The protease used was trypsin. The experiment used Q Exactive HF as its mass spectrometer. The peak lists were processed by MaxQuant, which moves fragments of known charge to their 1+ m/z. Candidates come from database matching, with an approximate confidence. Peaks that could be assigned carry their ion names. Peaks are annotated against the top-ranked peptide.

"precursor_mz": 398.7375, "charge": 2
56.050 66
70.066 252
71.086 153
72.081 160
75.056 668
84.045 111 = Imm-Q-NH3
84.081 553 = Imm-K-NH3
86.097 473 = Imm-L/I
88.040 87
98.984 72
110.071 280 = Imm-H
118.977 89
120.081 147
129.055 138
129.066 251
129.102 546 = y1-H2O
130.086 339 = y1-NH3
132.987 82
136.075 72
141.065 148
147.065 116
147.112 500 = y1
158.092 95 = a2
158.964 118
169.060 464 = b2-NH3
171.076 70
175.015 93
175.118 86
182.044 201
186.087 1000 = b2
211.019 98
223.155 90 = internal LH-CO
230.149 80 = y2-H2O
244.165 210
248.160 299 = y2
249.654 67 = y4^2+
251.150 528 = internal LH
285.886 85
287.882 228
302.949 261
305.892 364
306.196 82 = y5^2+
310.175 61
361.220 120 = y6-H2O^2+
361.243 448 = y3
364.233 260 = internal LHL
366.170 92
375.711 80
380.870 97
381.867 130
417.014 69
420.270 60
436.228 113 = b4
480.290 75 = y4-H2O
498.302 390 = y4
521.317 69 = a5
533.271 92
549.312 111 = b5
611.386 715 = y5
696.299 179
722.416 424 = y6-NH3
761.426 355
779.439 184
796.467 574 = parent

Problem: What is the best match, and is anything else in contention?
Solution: GQLHLTK (0.98)

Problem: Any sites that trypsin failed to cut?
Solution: Missed cleavages: none.